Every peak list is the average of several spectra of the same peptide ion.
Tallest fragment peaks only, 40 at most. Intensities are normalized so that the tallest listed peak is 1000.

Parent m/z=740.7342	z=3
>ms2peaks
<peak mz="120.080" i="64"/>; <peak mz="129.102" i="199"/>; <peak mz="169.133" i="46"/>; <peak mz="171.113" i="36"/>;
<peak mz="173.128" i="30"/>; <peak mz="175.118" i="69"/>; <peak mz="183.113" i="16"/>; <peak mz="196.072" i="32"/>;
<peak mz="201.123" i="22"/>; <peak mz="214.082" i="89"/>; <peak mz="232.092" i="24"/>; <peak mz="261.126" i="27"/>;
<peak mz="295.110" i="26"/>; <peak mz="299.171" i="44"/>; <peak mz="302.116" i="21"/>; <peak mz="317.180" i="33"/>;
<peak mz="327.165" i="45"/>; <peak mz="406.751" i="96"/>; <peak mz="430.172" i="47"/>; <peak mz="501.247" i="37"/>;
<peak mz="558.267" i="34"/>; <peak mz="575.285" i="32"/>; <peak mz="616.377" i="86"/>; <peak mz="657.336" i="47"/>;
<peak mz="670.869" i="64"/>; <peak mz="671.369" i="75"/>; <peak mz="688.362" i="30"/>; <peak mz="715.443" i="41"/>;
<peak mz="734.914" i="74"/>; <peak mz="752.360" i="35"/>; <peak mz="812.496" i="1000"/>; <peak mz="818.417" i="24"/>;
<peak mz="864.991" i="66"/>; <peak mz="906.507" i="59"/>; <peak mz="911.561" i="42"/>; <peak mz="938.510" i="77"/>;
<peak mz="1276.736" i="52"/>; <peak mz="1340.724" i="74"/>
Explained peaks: 175.12 = y1+, 616.38 = y5+, 715.44 = y6+, 812.50 = y7+, 406.75 = y7++, 911.56 = y8+, 1340.72 = y12+, 670.87 = y12++, 734.91 = y13++, 864.99 = y15++, 938.51 = y16++, 232.09 = b3+, 752.36 = b7+, 1276.74 = y12-CH4SO+, 906.51 = y16-CH4SO++, 214.08 = b3-H2O+, 327.17 = b4-H2O+, 575.29 = b6-CH4SO+, 688.36 = b7-CH4SO+, 173.13 = int. SL-CO, 183.11 = int. SL-H2O, 201.12 = int. SL, 261.13 = int. LM[+15.9949], 295.11 = int. M[+15.9949]F, 302.12 = int. PGM[+15.9949], 430.17 = int. PGM[+15.9949]Q, 120.08 = imm F, 671.37 = y12++ isotope
Likeliest peptide: GSSLM[+15.9949]FLKPGM[+15.9949]QVPVSQLIR (confidence 99%)
Mods: oxidation on M5 and oxidation on M11
Theoretical neutral mass: 2219.1806 Da
Matched intensity: 82%
Organism: Escherichia coli
Residues whose order the peaks leave open: G1-S3, F6-L7, P9-Q12, S16-I19

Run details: The sample is from Escherichia coli. Fragment ions were generated by HCD.